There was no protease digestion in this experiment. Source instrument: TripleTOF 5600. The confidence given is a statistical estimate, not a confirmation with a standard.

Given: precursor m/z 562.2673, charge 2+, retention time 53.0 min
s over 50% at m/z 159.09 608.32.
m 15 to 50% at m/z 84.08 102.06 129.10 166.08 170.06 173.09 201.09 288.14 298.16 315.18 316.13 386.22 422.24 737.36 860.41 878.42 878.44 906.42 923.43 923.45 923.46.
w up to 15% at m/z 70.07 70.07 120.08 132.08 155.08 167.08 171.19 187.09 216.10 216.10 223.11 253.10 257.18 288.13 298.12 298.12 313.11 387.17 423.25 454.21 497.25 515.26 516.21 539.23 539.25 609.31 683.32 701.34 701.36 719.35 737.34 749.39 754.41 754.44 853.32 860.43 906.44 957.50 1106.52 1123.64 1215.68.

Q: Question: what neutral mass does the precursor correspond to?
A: Applying (m/z − 1.00728) × 2 yields 1122.520 Da.

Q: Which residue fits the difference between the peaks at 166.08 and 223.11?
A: The gap amounts to 57.03; the matching residue is glycine (G) at residue mass 57.02.

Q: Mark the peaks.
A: y(1) = 166.08; y(2) = 223.11; y(4) = 422.24; y(5) = 608.32; y(6) = 737.36; y(7) = 923.45; b(2) = 201.09; b(3) = 387.17; b(4) = 516.21; y(6)-18 = 719.35; y(7)-17 = 906.42; a(2) = 173.09; int(EW-28) = 288.14; int(EW-18) = 298.12; int(WK) = 315.18; int(EW) = 316.13; int(WKA) = 386.22; int(EWKA) = 515.26; immonium K-17 = 84.08; immonium E = 102.06; immonium F = 120.08; immonium W = 159.09

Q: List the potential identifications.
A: AEWEWKAGF
Estimated confidence: 99%

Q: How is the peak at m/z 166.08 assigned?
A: m/z 166.08 is due to y(1), that is, the last residue (F), charge 1+.

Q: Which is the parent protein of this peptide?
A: Cholinesterase (BCHE, P06276), residues 567 to 575.

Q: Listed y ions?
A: y1, y2, y4, y5, y6 and y7.